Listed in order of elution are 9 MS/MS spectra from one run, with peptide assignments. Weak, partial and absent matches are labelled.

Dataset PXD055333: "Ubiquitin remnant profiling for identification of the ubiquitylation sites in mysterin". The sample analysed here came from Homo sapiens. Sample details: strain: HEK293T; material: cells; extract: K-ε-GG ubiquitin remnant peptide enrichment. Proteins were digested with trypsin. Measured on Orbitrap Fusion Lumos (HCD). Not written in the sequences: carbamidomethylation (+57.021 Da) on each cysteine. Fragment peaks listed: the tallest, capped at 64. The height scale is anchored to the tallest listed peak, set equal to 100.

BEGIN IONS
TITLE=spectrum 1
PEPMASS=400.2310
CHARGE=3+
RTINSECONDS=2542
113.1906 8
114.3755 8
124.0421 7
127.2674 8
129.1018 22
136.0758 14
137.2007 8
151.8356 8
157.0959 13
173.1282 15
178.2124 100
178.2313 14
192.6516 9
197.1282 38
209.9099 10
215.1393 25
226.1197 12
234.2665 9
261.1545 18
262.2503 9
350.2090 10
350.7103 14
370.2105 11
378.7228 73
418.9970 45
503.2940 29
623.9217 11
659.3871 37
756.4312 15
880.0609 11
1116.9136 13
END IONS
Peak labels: 261.15 y2, 503.29 y3, 659.39 y5, 756.43 y6, 378.72 y6^2, 129.10 y1-18, 370.21 y6-17^2, 215.14 a2
Potential peptides:
1. ELLSPGVK(gg)NK (fairly high)
Backbone bonds with an ion: 4 of 9 | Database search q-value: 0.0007 | Residues whose order the peaks leave open: E1-S4, G6-V7, N9-K10

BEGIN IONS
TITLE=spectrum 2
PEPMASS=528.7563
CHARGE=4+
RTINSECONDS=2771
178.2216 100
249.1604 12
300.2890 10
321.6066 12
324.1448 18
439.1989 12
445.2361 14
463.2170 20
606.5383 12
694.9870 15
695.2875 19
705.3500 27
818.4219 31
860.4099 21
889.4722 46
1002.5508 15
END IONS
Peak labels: 463.22 y3, 705.35 y4, 818.42 y5, 889.47 y6, 445.24 y6^2, 1002.55 y7, 324.14 b2, 695.29 b5
Potential peptides:
1. WHNQETGEQIAIK(gg)QCR (fairly high)
Backbone bonds with an ion: 7 of 15 | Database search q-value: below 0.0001 | Residues whose order the peaks leave open: W1-H2, N3-E5, T6-Q9, Q14-R16

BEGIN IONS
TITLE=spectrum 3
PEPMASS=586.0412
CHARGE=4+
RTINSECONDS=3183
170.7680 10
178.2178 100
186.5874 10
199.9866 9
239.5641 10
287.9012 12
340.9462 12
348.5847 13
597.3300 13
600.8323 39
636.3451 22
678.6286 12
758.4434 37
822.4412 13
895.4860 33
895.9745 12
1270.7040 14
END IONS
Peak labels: 758.44 y8, 895.49 y9, 600.83 y12^2, 636.35 y13^2
Potential peptides:
1. GSEFMFEK(gg)APAHHPAAISTAK (low)

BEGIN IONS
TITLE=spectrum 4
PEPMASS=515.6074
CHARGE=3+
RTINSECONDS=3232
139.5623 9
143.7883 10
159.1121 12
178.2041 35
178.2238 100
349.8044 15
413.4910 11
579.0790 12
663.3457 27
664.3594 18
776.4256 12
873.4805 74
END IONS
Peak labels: 663.35 y6, 776.43 y7, 873.48 y8, 159.11 a2
Potential peptides:
1. VSDQK(gg)PLGSWSVK (fairly high)
Backbone bonds with an ion: 3 of 12 | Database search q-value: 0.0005 | Residues whose order the peaks leave open: V1-K5, G8-K13

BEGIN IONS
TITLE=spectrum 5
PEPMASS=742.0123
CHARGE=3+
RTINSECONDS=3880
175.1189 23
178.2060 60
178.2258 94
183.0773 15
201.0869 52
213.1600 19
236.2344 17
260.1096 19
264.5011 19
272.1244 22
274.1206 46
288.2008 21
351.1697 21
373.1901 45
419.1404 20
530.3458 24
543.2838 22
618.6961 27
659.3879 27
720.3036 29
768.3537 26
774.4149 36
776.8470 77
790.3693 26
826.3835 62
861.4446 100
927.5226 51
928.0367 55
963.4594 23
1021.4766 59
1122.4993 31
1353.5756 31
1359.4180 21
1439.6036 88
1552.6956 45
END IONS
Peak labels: 175.12 y1, 288.20 y2, 530.35 y3, 659.39 y4, 774.41 y5, 861.44 y6, 1021.48 y7, 1122.50 y8, 1439.60 y11, 720.30 y11^2, 1552.70 y12, 776.85 y12^2, 826.38 y13^2, 201.09 b2, 183.08 b2-18, 213.16 IV internal, 274.12 CI internal, 373.19 VCI internal, 419.14 SDDT internal
Potential peptides:
1. EAVCIVLSDDTCSDEK(gg)IR (high)
Backbone bonds with an ion: 12 of 17 | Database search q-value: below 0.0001 | Residues whose order the peaks leave open: E1-A2, V3-I5, S8-D10

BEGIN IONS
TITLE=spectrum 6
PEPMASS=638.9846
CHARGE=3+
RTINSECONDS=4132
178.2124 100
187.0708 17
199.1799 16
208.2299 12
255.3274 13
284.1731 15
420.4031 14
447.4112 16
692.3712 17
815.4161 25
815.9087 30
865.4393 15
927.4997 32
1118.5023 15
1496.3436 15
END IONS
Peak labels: 284.17 y2, 927.50 y8, 692.37 y11^2, 815.42 y13^2, 187.07 b2
Potential peptides:
1. ADVDMVDK(gg)SGWSLLHK (fairly high)
Backbone bonds with an ion: 5 of 15 | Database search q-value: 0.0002 | Residues whose order the peaks leave open: A1-D2, D4-M5, V6-K8, S9-L14, H15-K16

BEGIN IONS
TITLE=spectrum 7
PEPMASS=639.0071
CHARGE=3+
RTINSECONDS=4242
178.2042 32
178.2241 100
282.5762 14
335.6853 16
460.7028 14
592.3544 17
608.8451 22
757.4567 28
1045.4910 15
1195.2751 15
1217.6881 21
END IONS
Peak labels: 757.46 y6, 1045.49 b8
Potential peptides:
1. K(gg)GTQCVEQIQELVLR (low)

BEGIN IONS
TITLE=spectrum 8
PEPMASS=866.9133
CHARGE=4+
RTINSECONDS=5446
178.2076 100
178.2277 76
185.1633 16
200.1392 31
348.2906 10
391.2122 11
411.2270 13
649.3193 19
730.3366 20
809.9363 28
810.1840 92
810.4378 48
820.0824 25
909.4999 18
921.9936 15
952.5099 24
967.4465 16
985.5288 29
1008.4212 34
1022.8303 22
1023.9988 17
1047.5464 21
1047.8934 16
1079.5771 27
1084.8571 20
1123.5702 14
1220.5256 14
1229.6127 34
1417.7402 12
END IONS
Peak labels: 649.32 y5, 967.45 y14^2, 1024.00 y15^2, 730.34 b6, 1008.42 b8, 1220.53 b10
Potential peptides:
1. HFTVMNYDPDVVLK(gg)QVHCEEFIPEFEK (low)

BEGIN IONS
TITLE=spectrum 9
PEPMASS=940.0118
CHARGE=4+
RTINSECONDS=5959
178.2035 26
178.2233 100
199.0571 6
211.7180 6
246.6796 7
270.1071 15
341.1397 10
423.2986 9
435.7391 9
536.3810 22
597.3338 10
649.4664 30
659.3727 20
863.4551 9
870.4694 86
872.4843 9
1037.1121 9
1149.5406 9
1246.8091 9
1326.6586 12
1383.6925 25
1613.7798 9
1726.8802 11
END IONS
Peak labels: 659.37 y6, 870.47 y8, 435.74 y8^2, 1326.66 y12, 1383.69 y13, 423.30 b4, 536.38 b5, 649.47 b6, 270.11 GPD internal, 597.33 PK(gg)SGI internal
Potential peptides:
1. VPILIIPK(gg)SGIPLPNESSQYIGPDMLPNPSLNTK (low)